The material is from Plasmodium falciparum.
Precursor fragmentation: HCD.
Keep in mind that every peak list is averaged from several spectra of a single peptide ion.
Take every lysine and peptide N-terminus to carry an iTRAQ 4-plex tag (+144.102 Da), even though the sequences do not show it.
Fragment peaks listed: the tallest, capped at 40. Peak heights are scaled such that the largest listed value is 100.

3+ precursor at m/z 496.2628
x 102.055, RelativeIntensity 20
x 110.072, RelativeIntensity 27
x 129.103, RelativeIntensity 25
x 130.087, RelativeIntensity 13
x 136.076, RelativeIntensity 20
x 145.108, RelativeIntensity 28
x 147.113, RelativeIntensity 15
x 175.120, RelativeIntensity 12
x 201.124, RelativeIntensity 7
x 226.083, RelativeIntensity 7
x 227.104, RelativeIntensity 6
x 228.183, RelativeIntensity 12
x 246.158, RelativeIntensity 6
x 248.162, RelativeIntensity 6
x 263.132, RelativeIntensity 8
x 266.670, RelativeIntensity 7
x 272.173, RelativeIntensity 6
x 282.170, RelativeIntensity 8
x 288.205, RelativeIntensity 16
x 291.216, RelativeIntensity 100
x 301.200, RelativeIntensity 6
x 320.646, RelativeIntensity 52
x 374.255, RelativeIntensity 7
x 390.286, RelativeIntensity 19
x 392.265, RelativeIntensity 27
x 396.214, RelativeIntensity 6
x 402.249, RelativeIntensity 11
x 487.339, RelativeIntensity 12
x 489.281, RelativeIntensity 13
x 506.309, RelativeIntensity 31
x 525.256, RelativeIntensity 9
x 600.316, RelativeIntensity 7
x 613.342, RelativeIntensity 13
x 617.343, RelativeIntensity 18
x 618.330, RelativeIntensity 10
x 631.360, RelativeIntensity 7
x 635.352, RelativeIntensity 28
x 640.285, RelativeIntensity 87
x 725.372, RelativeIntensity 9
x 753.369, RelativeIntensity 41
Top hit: HNEDLVENTK (confidence 0.99)
Modifications: only the fixed ones; Molecular formula: C57[13C]6H103N17[15N]2O22; Intensity explained: 70%; Stretches of unproven order: none
Annotated peaks: 102.055 [E immonium]; 110.072 [H immonium]; 145.108 [intact tag]; 263.132 [b3++]; 282.170 [b1]; 291.216 [y1]; 320.646 [b4++]; 374.255 [y2-H2O]; 392.265 [y2]; 396.214 [b2]; 489.281 [y3-NH3]; 506.309 [y3]; 525.256 [b3]; 617.343 [y4-H2O]; 618.330 [y4-NH3]; 635.352 [y4]; 640.285 [b4]; 725.372 [a5]; 753.369 [b5]